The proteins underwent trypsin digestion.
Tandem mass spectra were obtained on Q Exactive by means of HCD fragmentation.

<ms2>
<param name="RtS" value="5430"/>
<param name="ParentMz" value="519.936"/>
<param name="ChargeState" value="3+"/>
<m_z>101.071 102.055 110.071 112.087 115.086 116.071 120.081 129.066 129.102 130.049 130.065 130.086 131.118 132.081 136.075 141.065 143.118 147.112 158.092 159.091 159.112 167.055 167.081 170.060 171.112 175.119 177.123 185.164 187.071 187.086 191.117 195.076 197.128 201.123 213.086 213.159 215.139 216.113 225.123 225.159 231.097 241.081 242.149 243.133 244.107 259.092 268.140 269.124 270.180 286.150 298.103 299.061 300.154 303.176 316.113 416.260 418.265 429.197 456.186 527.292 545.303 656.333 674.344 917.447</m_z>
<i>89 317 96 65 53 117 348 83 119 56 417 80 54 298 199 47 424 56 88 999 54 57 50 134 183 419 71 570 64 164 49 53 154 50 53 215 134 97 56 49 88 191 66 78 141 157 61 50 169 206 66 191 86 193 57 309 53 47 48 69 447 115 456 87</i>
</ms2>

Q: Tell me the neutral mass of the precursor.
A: It is 1556.786 Da, since (m/z − 1.00728) × 3 gives that value.

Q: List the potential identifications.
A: LVGLEEGWEELQR, 99%

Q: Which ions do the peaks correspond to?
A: 175.12 y1, 303.18 y2, 416.26 y3, 545.30 y4, 674.34 y5, 917.45 y7, 213.16 b2, 270.18 b3, 158.09 y1-NH3, 286.15 y2-NH3, 527.29 y4-H2O, 656.33 y5-H2O, 185.16 a2, 143.12 int(GL-CO), 171.11 int(GL), 187.07 int(EG), 215.14 int(LE-CO), 216.11 int(GW-CO), 225.12 int(LE-H2O), 231.10 int(EE-CO), 241.08 int(EE-H2O), 242.15 int(LQ), 243.13 int(LE), 244.11 int(GW), 259.09 int(EE), 298.10 int(EEG-H2O), 300.15 int(GLE), 316.11 int(EEG), 429.20 int(GLEE), 101.07 immonium Q, 102.06 immonium E, 112.09 immonium R-NH3, 159.09 immonium W

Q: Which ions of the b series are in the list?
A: b2 and b3.

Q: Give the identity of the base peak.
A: m/z 159.091 is assigned as immonium W, that is, the immonium ion of tryptophan.